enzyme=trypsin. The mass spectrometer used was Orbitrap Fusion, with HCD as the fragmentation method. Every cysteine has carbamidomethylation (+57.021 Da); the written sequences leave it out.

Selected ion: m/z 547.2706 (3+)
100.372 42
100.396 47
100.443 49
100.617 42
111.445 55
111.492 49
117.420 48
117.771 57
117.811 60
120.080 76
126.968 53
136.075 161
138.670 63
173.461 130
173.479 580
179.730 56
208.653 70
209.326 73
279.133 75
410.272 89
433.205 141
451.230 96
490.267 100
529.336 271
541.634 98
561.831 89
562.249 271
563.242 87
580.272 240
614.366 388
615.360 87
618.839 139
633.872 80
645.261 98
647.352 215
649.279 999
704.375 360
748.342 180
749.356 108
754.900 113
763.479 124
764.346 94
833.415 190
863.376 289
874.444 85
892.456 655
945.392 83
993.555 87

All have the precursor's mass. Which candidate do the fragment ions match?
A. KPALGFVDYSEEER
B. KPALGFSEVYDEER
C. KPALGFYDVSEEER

KPALGFYDVSEEER, labeled C.

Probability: 0.99
What each peak is:
y3 +EER: 433.21
y4 +E: 562.25
y5 +S: 649.28
y6 +V: 748.34
y7 +D: 863.38
b4: 410.27
b6 +GF: 614.37
b8 +YD: 892.46
b8-H2O: 874.44
immonium F: 120.08
immonium Y: 136.08